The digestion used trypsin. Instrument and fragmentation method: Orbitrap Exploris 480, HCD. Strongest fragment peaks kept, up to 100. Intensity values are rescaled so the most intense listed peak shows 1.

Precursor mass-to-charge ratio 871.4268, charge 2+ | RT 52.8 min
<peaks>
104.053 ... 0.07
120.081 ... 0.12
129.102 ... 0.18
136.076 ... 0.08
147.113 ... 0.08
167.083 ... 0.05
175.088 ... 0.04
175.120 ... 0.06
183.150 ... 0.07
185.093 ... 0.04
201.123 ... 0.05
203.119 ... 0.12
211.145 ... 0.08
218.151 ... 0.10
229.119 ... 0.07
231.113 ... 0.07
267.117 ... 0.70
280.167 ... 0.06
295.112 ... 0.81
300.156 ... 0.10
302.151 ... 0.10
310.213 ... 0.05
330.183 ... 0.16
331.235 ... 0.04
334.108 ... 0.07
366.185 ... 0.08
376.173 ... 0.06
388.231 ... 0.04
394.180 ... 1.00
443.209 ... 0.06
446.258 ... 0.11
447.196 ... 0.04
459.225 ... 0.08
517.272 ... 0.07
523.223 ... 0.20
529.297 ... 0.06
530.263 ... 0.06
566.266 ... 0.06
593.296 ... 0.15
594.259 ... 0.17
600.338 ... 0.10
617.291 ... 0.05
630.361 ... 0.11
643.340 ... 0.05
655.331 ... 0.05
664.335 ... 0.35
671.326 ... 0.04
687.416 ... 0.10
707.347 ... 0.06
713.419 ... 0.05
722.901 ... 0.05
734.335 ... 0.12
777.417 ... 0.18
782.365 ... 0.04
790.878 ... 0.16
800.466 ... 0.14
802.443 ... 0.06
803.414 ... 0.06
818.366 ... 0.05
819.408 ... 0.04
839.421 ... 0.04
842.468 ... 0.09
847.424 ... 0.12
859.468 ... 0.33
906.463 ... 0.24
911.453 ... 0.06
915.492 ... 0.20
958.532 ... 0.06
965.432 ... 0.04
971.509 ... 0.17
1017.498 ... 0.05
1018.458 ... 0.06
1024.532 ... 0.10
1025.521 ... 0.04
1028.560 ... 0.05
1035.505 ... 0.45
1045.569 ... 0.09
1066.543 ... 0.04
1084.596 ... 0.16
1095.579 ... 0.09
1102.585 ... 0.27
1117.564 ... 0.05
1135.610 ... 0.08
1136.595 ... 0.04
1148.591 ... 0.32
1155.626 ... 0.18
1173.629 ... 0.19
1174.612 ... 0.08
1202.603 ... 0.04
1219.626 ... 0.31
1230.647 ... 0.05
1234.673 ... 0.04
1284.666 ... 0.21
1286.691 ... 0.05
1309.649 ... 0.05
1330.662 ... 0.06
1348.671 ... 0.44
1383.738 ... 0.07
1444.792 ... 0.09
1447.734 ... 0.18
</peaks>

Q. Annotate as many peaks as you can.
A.
147.11  y1+ +K
218.15  y2+ +A
331.24  y3+ +I
446.26  y4+ +D
593.30  y5+ +M[Oxidation]
664.34  y6+ +A
777.42  y7+ +I
906.46  y8+ +E
1035.51  y9+ +E
1148.59  y10+ +L
1219.63  y11+ +A
1348.67  y12+ +E
1447.73  y13+ +V
295.11  b2+ +M[Oxidation]F
394.18  b3+ +V
523.22  b4+ +E
594.26  b5+ +A
707.35  b6+ +L
965.43  b8+ +EE
129.10  y1-H2O+
201.12  y2-NH3+
529.30  y5-CH4SO+
600.34  y6-CH4SO+
713.42  y7-CH4SO+
842.47  y8-CH4SO+
971.51  y9-CH4SO+
1017.50  y9-H2O+
1084.60  y10-CH4SO+
1155.63  y11-CH4SO+
1202.60  y11-NH3+
1284.67  y12-CH4SO+
1330.66  y12-H2O+
1383.74  y13-CH4SO+
231.11  b2-CH4SO+
330.18  b3-CH4SO+
376.17  b3-H2O+
459.23  b4-CH4SO+
530.26  b5-CH4SO+
267.12  a2+
366.19  a3+
566.27  a5+
839.42  precursor-CH4SO++
229.12  int. VE
300.16  int. VEA
334.11  int. AM[Oxidation]D
104.05  imm. M
120.08  imm. F

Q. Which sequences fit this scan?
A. M[Oxidation]FVEALEEIAM[Oxidation]DIAK
Probability: 0.99
Runners-up: -
Probable co-eluting peptide: LYKIDDYIAMTIAGSVGDAQSLIR/3 at m/z 871.80, with y1+ 175.12, y6+ 687.42, y7+ 802.44, y8+ 859.47, b7+ 911.45, y9+ 958.53, b8+ 1024.53, y10+ 1045.57, b9+ 1095.58, y11+ 1102.59, y12+ 1173.63